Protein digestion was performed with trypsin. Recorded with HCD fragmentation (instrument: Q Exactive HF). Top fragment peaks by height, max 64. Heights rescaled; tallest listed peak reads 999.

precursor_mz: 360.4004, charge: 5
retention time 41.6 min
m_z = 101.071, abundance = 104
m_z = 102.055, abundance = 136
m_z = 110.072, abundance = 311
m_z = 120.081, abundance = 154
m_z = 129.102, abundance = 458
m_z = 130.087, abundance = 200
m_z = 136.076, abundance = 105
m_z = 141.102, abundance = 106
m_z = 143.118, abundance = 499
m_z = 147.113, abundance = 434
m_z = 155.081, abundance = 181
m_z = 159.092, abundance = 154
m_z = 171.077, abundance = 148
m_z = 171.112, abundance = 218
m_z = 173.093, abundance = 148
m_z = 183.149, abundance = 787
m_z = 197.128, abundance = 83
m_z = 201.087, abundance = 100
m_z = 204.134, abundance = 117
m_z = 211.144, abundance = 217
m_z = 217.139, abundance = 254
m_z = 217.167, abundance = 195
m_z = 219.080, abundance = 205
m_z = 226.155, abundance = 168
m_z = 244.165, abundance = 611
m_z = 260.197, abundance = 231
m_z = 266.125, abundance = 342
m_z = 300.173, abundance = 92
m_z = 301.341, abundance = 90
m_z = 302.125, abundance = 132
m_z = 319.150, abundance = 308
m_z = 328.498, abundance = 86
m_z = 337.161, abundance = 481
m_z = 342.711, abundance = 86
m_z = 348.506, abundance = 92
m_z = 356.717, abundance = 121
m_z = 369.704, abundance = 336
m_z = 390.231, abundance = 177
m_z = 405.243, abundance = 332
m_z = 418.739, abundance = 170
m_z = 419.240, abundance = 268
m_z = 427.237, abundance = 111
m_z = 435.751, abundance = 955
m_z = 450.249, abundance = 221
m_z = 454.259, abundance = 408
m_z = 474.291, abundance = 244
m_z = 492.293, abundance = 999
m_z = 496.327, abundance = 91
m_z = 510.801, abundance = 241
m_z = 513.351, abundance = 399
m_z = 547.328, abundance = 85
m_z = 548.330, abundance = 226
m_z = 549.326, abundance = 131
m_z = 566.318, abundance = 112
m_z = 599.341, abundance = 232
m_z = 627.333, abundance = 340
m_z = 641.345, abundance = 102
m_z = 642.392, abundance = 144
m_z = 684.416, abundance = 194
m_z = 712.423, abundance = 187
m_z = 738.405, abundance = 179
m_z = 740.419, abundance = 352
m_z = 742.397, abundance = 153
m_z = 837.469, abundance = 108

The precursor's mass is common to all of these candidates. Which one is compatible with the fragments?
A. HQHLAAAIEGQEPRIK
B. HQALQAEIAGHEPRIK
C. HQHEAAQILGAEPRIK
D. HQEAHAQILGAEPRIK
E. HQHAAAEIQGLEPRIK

Pick B, HQALQAEIAGHEPRIK. Matches (b and y ions) = 5 for A, 11 for B, 5 for C, 5 for D and 6 for E.

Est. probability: 99%
Peak labels: 147.113 = y1; 260.197 = y2; 513.351 = y4; 642.392 = y5; 390.231 = y6++; 418.739 = y7++; 454.259 = y8++; 510.801 = y9++; 266.125 = b2; 337.161 = b3; 450.249 = b4; 129.102 = y1-H2O; 130.087 = y1-NH3; 496.327 = y4-NH3; 566.318 = y10-H2O++; 319.150 = b3-H2O; 101.071 = Imm-Q; 102.055 = Imm-E; 110.072 = Imm-H